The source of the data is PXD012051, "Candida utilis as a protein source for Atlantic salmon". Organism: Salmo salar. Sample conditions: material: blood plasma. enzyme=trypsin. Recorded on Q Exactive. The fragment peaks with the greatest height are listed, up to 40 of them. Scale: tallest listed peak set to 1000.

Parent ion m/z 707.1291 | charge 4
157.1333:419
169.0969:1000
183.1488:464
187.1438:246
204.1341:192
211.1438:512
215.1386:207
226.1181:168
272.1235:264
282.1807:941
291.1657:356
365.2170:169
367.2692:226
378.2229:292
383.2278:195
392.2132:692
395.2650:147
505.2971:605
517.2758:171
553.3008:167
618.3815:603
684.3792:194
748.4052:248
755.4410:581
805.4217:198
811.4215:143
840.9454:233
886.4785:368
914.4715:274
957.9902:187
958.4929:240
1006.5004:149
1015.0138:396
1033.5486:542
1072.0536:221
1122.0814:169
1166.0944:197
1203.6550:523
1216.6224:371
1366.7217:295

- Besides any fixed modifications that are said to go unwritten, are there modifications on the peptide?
  No, none to report.

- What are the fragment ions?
  204.1341 (y2 +GK), 291.1657 (y3 +S), 392.2132 (y4 +T), 505.2971 (y5 +I), 618.3815 (y6 +L), 755.4410 (y7 +H), 378.2229 (y7^2), 886.4785 (y8 +M), 1033.5486 (y9 +F), 517.2758 (y9^2), 1203.6550 (y11 +GI), 1366.7217 (y12 +Y), 805.4217 (y14^2 +DK), 840.9454 (y15^2 +A), 914.4715 (y16^2 +F), 957.9902 (y17^2 +S), 1015.0138 (y18^2 +N), 1122.0814 (y20^2 +TL), 211.1438 (b2 +LP), 282.1807 (b3 +A), 395.2650 (b4 +I), 1006.5004 (y18-17^2), 183.1488 (a2), 367.2692 (a4), 169.0969 (int. PA), 187.1438 (int. IT-28), 215.1386 (int. IT), 383.2278 (int. PAIT), 958.4929 (y17^2 M+1)

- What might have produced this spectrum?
  1) LPAITSTLNSFADKYGIFMHLITSGK (prob. 99%)